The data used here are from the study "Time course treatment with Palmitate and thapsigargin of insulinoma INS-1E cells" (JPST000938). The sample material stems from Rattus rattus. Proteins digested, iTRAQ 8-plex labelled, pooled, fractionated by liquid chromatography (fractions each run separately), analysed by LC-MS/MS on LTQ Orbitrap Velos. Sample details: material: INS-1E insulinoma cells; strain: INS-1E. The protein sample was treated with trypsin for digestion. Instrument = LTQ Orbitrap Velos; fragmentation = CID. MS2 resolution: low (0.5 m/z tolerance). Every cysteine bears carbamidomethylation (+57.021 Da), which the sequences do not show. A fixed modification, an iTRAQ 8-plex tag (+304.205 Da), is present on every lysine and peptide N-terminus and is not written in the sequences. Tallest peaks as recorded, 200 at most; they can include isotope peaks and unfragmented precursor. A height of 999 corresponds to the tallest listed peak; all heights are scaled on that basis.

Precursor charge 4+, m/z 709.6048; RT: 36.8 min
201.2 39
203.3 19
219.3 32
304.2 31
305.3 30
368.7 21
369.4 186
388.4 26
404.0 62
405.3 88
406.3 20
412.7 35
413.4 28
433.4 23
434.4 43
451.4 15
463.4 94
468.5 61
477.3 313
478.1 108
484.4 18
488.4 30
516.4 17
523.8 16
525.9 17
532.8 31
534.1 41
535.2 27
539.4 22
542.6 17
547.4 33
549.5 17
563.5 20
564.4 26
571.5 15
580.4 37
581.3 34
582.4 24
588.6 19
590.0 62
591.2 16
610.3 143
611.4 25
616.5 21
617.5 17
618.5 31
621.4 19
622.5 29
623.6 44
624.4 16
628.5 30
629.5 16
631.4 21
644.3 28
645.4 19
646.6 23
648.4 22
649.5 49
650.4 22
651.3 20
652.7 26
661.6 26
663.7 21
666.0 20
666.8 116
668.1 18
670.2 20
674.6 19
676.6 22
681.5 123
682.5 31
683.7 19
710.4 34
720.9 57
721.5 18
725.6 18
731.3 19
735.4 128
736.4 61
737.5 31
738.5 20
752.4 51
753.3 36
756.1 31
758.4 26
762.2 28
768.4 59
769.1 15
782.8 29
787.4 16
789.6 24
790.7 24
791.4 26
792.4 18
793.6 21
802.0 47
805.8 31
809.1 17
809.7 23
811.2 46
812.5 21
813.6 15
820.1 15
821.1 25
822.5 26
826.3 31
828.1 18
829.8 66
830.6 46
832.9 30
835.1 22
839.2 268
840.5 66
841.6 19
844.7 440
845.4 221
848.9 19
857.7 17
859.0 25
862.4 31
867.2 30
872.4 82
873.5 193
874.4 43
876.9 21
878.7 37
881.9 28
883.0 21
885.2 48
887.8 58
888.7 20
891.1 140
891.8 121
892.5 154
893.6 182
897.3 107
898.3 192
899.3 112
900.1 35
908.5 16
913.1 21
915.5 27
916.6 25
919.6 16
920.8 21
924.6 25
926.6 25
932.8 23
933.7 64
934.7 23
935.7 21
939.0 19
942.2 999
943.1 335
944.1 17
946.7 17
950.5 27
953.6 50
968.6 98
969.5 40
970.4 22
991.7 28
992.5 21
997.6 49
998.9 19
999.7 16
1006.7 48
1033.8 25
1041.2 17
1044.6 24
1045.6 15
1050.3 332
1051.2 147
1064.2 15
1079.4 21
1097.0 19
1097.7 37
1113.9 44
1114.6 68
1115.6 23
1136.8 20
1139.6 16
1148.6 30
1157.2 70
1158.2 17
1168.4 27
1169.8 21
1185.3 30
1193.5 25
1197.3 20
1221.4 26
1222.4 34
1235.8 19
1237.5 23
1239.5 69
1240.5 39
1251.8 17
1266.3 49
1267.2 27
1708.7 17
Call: KSEPQFDRAAEESW[+31.9898]ETER
Match confidence: fairly high, 90%
Lower-ranked matches: none
PTMs: dioxidation on W14
Calculated monoisotopic mass: 2834.3932 Da
Share of listed intensity explained: 34%
Cleavages seen: 10 of 17
Measured neutral mass: 2834.390 Da
Labelled peaks:
304.2	y_2+
369.4	b_1++
405.3	y_3+
406.3	y_3+ 13C
477.3	b_3++
666.8	b_12+++
735.4	y_5-NH3+
736.4	y_5-NH3+ 13C
752.4	y_5+
839.2	y_6+
844.7	b_16+++
893.6	y_14++
942.2	y_15++
953.6	b_3+
968.6	y_7+
969.5	y_7+ 13C
1050.3	y_17++
1168.4	y_9+
1239.5	y_10+
1240.5	y_10+ 13C